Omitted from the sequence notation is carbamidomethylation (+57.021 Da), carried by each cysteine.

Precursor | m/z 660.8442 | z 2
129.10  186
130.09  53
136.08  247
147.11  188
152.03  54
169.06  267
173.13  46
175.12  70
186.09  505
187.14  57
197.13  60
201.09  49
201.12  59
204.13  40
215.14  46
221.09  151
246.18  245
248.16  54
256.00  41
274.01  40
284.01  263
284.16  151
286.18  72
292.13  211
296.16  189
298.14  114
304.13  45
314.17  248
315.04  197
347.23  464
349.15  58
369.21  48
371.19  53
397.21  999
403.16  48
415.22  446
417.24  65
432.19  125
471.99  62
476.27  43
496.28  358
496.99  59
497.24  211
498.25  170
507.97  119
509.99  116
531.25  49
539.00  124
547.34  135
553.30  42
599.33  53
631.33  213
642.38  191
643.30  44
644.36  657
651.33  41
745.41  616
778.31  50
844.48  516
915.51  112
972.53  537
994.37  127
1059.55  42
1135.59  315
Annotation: 147.11 y1, 248.16 y2, 347.23 y3, 476.27 y4, 644.36 y6, 745.41 y7, 844.48 y8, 915.51 y9, 972.53 y10, 1135.59 y11, 186.09 b2, 349.15 b3, 129.10 y1-H2O, 130.09 y1-NH3, 314.17 y6-NH3++, 169.06 b2-NH3, 173.13 internal VT-CO, 201.09 internal AE, 201.12 internal VT, 221.09 internal YG, 292.13 internal QY, 298.14 internal PAE, 369.21 internal AVTP, 397.21 internal PAEV, 498.25 internal PAEVT, 136.08 imm(Y)
Top candidate: GQYGAVTPAEVTK, 99%
Chemical formula: C58H93N15O20; Explained intensity: 61%; Protein: Poly(rC)-binding protein 4 (PCBP4, P57723); Protein positions: 203-215; Species: Homo sapiens; Neutral mass: 1319.674 Da; Residues whose order the peaks leave open: G1-Q2, P8-A9

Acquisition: Organism: Homo sapiens. Fragmentation was carried out by HCD.